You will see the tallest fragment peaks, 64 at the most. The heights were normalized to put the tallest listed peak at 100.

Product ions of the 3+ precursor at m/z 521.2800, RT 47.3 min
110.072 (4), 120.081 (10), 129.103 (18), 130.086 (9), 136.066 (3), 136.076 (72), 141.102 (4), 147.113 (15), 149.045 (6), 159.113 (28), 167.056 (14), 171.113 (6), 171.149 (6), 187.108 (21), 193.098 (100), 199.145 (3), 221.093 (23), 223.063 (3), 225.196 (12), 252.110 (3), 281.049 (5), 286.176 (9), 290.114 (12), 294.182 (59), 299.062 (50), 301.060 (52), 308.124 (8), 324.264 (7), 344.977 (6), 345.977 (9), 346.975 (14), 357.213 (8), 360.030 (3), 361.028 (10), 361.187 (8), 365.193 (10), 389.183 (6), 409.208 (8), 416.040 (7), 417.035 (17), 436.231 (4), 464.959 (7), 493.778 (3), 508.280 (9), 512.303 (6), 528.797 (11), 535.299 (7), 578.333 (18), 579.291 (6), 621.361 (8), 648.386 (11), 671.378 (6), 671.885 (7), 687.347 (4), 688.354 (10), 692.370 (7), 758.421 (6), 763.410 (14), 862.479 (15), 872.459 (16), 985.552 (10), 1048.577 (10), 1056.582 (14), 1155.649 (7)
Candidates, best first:
#1 GYSVVAINHIVDFK (90%)
Formula: C73H112N18O20 | Theoretical neutral mass: 1560.8300 Da | Mass error: -7.6 ppm | Cleavages seen: 12 of 13 | From protein: Ribonuclease P protein subunit p30 (RPP30, P78346) | Location: 29-42 | Taxon: Homo sapiens | Measured neutral mass: 1560.818 Da
Annotation: 110.072 is H immonium, 120.081 is F immonium, 129.103 is y1-H2O, 130.086 is y1-NH3, 136.076 is Y immonium, 147.113 is y1, 159.113 is int(SV-CO), 171.113 is int(VA), 171.149 is int(VV-CO), 187.108 is int(SV), 193.098 is a2, 199.145 is int(VV), 221.093 is b2, 252.110 is int(NH), 286.176 is int(SVV), 290.114 is b3-H2O, 294.182 is y2, 308.124 is b3, 357.213 is int(SVVA), 365.193 is int(INH), 389.183 is b4-H2O, 409.208 is y3, 436.231 is int(AINH), 508.280 is y4, 528.797 is y9++, 578.333 is y10++, 621.361 is y5, 671.378 is y12++, 671.885 is y12++ isotope, 758.421 is y6, 872.459 is y7, 985.552 is y8, 1056.582 is y9, 1155.649 is y10

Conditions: Material from Homo sapiens was analysed. The method of fragmentation was HCD.